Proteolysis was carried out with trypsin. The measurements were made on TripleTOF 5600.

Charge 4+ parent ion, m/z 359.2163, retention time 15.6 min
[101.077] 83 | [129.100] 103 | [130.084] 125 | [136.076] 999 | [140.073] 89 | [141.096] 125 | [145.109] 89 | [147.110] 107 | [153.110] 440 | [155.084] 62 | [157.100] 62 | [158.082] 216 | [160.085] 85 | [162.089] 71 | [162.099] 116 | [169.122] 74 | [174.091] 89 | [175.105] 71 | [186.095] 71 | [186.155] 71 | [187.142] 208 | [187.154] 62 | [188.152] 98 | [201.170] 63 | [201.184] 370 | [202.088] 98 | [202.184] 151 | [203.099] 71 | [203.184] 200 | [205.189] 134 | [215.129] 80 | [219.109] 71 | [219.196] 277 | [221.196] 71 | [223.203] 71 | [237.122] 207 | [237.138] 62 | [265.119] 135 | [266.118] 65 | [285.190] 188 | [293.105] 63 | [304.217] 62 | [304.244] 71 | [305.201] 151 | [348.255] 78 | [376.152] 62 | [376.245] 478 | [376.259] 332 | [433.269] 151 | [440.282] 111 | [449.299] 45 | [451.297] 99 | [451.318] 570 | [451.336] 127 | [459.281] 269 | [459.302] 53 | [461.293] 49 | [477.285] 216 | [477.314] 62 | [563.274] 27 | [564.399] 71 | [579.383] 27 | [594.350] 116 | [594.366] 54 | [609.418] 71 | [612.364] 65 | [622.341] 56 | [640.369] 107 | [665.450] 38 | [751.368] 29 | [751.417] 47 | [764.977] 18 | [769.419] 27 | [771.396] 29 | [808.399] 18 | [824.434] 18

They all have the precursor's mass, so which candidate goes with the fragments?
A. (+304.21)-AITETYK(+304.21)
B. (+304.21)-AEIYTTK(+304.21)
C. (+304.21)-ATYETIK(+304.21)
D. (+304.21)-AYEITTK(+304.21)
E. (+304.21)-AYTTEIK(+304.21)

(C)
Matches (b and y ions) = 2 for A, 2 for B, 7 for C, 2 for D and 4 for E.

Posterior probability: 0.99
Ion assignments:
136.076 → immonium Y
451.318 → y1
376.245 → b1
459.281 → b2-H2O
477.285 → b2
640.369 → b3
348.255 → a1
564.399 → y2
612.364 → a3
622.341 → b3-H2O
751.417 → b4-H2O
449.299 → a2
665.450 → y3
769.419 → b4